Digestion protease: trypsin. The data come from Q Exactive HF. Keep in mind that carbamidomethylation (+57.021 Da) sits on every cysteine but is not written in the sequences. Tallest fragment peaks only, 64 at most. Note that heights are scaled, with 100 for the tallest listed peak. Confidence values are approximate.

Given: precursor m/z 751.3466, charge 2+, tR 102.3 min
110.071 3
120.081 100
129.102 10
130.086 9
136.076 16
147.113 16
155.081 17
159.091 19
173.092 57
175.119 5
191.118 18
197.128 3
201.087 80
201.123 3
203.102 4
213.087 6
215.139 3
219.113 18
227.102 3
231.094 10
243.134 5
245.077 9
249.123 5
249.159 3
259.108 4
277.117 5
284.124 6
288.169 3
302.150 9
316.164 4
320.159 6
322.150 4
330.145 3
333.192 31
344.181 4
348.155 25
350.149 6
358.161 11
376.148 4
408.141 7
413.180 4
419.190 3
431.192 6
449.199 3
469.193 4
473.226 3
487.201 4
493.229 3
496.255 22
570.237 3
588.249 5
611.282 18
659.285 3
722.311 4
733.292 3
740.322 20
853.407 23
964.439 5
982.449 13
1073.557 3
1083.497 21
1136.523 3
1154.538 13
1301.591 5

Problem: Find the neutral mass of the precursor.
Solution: With 1.00728 as the proton mass, (m/z − 1.00728) × 2 = 1500.679 Da.

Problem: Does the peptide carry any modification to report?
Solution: Negative.

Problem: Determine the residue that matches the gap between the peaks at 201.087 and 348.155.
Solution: gap=147.068; residue=phenylalanine (F); residue mass=147.068

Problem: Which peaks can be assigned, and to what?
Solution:
- 120.081: F immonium
- 201.087: b2
- 173.092: a2
- 333.192: y2
- 348.155: b3
- 853.407: y6
- 496.255: y3
- 1083.497: y8
- 740.322: y5
- 159.091: W immonium
- 219.113: int FA
- 191.118: int FA-CO
- 611.282: y4
- 136.076: Y immonium
- 147.113: y1
- 1154.538: y9
- 982.449: y7
- 358.161: int IED
- 129.102: y1-H2O
- 130.086: y1-NH3
- 245.077: int ED
- 408.141: int EDY
- 350.149: int YW
- 320.159: a3
- 1301.591: y10
- 243.134: int EI
- 277.117: int EF
- 964.439: y7-H2O
- 249.123: int EF-CO
- 316.164: y2-NH3
- 344.181: int TEI
- 259.108: int EF-H2O
- 487.201: int EIED
- 722.311: y5-H2O
- 449.199: int EFAT
- 330.145: b3-H2O
- 419.190: b4
- 215.139: int EI-CO
- 1136.523: y9-H2O
- 473.226: int TEIE

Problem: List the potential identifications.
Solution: AEFATEIEDYWK
Probability correct: 99%

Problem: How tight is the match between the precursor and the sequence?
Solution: With a calculated m/z of 751.3459, the error comes to +0.9 ppm.